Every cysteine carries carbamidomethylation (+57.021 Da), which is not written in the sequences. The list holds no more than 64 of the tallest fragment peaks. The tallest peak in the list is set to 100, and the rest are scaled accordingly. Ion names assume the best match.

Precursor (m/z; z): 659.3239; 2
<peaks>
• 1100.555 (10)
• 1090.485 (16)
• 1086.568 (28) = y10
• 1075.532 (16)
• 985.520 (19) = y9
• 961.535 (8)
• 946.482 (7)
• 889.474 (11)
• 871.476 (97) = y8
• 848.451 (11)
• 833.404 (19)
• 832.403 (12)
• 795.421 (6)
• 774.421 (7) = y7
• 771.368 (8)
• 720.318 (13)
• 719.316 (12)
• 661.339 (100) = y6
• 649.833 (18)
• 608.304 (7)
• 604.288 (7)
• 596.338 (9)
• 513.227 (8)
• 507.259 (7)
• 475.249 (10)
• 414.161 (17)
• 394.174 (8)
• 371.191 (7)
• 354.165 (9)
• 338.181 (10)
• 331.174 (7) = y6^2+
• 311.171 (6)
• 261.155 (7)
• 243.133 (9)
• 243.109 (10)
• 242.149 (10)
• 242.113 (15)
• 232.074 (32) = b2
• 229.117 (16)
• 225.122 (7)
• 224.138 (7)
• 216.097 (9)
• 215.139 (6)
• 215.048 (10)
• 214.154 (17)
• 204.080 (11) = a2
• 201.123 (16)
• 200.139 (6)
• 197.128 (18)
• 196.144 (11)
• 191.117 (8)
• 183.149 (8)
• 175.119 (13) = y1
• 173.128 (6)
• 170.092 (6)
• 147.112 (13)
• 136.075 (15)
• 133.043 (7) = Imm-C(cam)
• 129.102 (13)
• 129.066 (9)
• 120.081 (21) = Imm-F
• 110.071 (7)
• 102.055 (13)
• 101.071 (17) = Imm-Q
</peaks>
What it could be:
#1 ACTNPLPQFGGR (99%)
Error: +2.8 ppm | Matched intensity: 40% | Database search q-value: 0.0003 | Neutral mass: 1316.633 Da | Residues the ladder does not order: A1-C2, P7-G11

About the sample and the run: Sample species: Actinia fragacea. Sample conditions: material: nematocysts; extract: SDT buffer protein extract, trypsin digest. Proteins were cut into peptides with trypsin. These spectra were measured on Q Exactive HF.